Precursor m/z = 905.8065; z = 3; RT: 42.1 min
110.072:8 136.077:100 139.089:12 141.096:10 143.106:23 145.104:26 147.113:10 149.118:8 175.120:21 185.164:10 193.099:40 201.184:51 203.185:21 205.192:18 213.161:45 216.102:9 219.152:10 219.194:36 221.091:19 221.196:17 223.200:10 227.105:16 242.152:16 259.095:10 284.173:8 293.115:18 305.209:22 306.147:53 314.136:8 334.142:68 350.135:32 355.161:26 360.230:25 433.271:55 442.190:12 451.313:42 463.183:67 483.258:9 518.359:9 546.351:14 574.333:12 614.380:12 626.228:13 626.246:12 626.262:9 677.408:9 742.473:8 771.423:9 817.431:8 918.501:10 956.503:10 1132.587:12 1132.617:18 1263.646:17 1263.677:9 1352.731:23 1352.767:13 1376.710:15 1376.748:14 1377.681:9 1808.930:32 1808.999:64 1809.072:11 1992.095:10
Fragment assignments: 451.31 [y1 +K(itraq8)], 614.38 [y2 +Y], 334.14 [b3 +(ac)-AGY], 463.18 [b4 +E], 626.25 [b5 +Y], 306.15 [a3], 242.15 [int LAG], 314.14 [int SPE], 350.14 [int GYE], 355.16 [int PEQ], 136.08 [imm(Y)]
Putative peptide: (ac)-AGYEYVSPEQLAGFDK(itraq8)YK(itraq8)
Reliability: 90%
Molecular formula: C112[13C]14H187N27[15N]2O37; Theoretical neutral mass: 2714.4053 Da; Precursor error: -2.8 ppm; Intensity explained: 32%; Protein match: Selenoprotein I (SELENOI, A0ABI7XKK2); Observed mass: 2714.398 Da

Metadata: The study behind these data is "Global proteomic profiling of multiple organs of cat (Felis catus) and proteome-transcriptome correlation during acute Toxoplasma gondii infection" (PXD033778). Sample from Felis catus. The sample: time: 7 days post-infection. The peptides result from digestion with trypsin. Data were collected on TripleTOF 5600.